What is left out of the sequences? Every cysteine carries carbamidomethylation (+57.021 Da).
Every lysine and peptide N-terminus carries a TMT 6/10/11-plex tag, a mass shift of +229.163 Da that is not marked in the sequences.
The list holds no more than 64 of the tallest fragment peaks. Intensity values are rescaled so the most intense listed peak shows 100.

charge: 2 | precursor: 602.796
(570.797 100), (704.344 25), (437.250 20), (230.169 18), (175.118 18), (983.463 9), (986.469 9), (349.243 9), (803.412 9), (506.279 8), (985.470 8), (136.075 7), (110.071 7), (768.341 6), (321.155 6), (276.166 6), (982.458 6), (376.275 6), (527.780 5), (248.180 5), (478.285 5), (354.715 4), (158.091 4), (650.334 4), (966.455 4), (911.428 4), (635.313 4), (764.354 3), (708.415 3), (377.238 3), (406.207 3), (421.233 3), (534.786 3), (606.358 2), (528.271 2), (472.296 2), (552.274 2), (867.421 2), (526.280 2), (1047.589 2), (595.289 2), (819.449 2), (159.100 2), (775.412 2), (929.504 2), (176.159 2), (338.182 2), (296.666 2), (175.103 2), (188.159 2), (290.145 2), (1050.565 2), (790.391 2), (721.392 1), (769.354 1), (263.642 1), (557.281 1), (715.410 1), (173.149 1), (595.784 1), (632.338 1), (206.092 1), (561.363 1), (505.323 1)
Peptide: FEM(ox)DVYR (confidence 99%)
Mods: oxidation on M3
Calculated mass: 1203.5797 Da
Intensity explained: 64%
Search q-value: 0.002
Fragment matches: imm(Y) (136.08), y1-NH3 (158.09), y1 (175.12), intact tag (230.17), y2-NH3 (321.16), y2 (338.18), a1 (349.24), b1 (377.24), y3 (437.25), a2 (478.29), b2 (506.28), y4 (552.27), parent-CH4SO^2+ (570.80), y5-CH4SO (635.31), b4-CH4SO (704.34), y6-CH4SO (764.35), b4 (768.34), b5-CH4SO (803.41)

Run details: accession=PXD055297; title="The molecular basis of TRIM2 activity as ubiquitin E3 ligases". Species in the dataset: Homo sapiens and Mus musculus. Lysis, reduction/alkylation, SP3 trypsin digestion, TMT isobaric labelling, pooling, offline high pH reversed-phase fractionation; nanoLC C18 with DDA on Orbitrap Fusion Lumos, positive mode. The sample: method: TMT isobaric labelling, high pH reversed-phase fractionation, nanoLC-MS/MS DDA; fraction: fraction 7. Protease: trypsin. Precursors were fragmented using HCD.